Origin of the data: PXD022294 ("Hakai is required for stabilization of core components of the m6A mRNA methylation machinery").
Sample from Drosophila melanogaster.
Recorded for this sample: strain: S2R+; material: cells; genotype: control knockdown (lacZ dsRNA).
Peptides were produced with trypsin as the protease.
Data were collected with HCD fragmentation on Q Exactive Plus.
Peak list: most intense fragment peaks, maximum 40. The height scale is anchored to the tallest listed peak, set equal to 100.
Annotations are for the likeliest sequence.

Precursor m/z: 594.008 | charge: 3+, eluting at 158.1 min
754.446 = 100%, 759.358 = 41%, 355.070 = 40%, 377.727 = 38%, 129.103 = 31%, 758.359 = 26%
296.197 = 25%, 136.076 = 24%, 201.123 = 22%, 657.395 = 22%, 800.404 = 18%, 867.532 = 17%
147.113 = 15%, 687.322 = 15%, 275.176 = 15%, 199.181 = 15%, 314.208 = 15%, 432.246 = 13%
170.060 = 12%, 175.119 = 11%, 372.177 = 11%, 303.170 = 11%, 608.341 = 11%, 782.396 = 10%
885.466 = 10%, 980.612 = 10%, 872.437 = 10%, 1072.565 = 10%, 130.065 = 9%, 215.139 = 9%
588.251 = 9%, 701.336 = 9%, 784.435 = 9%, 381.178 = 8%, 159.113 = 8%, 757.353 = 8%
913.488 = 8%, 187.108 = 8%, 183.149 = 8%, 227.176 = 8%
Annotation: 147.113 [y1] | 657.395 [y6] | 754.446 [y7] | 377.727 [y7^2+] | 867.532 [y8] | 980.612 [y9] | 187.108 [b2] | 687.322 [b6] | 800.404 [b7] | 913.488 [b8] | 129.103 [y1-H2O] | 782.396 [b7-H2O] | 159.113 [a2] | 372.177 [internal-ELE] | 381.178 [internal-PPAD] | 608.341 [internal-PPADVK]
First choice: VSELEEIILPPADVKK, probability 0.90
Modified residues: none
Chemical formula: C81H138N18O26
Calculated monoisotopic mass: 1779.0030 Da
Cleavages seen: 7 of 15
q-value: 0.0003
From protein: Zizimin, isoform K (Ziz, M9PCG3)
Location: 2131-2146
Species: Drosophila melanogaster
Precursor neutral mass: 1779.002 Da
Order not fixed by the main ion series: V1-S2, E3-E6, P11-K15